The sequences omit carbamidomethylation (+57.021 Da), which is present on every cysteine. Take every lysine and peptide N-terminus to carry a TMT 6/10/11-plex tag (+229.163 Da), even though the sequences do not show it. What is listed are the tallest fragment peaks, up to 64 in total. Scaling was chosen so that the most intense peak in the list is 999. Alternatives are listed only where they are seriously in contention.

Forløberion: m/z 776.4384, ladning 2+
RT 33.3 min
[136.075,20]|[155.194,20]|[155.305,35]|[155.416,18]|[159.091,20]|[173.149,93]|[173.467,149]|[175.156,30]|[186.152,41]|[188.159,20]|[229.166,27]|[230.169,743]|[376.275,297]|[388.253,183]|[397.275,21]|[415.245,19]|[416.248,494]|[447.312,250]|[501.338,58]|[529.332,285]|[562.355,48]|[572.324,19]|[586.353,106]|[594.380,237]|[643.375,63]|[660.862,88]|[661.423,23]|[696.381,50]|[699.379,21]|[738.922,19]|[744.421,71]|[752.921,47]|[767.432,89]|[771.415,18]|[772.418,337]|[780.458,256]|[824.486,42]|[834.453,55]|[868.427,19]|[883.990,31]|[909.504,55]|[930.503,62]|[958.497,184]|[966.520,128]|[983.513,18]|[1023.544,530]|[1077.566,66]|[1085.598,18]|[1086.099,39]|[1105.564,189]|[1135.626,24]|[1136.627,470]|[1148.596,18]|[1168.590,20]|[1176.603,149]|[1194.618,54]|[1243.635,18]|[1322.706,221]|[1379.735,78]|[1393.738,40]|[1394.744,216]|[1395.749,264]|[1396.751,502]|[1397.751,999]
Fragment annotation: 159.09 (Imm-W) | 230.17 (whole tag) | 376.28 (y1) | 388.25 (a1) | 416.25 (b1) | 447.31 (y2) | 501.34 (a2) | 529.33 (b2) | 586.35 (b3) | 594.38 (y3) | 643.38 (b4) | 744.42 (a5) | 767.43 (parent-18^2) | 772.42 (b5) | 780.46 (y4) | 909.50 (y5) | 930.50 (a6) | 958.50 (b6) | 966.52 (y6) | 1023.54 (y7) | 1077.57 (a7) | 1105.56 (b7) | 1136.63 (y8) | 1176.60 (b8)
Call: WLGGEWFAK
Probability correct: 99%
Modifications: only the fixed ones
Elemental formula: C71[13C]8H112N14[15N]2O16
Bonds covered: 8 of 8
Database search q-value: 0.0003
Species: Chaetomium thermophilum

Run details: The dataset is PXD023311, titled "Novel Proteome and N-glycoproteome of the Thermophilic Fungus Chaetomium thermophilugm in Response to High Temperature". The sample analysed here came from Thermochaetoides thermophila. Recorded for this sample: strain: CGMCC 3.17990; material: mycelium; medium: CCM medium; time: 3 days growth; temperature: 30, 50 and 55 °C mixed in one TMT set; fraction: 4. The protease used was trypsin. Setup: Q Exactive Plus, HCD.